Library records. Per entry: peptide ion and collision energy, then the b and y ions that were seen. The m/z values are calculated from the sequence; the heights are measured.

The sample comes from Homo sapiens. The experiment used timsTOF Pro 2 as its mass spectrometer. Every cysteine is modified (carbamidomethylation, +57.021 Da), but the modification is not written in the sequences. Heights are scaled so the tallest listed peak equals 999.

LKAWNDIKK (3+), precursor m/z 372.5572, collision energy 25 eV
242.186 783 b2
275.208 999 y2
388.292 378 y3
402.224 702 y6++
499.303 702 b4
503.319 783 y4
617.362 648 y5
874.478 297 y7

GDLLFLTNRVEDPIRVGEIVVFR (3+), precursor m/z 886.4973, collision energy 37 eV
399.224 504 b4
546.292 394 b5
633.408 422 y5
642.893 999 y11++
700.406 247 y12++
819.472 440 y7
892.513 229 y15++
1258.679 192 b11
1373.706 238 b12

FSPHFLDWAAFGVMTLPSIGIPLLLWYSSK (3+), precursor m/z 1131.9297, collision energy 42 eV
738.359 313 b13++
783.404 432 y6
787.453 820 y14++
803.879 999 b14++
854.403 745 b15++
910.945 358 b16++
1038.084 358 y19++
1101.515 477 b9
1106.625 626 y9
1111.618 418 y20++
1144.582 164 b21++
1219.708 477 y10
1276.730 373 y11
1306.193 835 b24++
1476.846 149 y13
1573.899 477 y14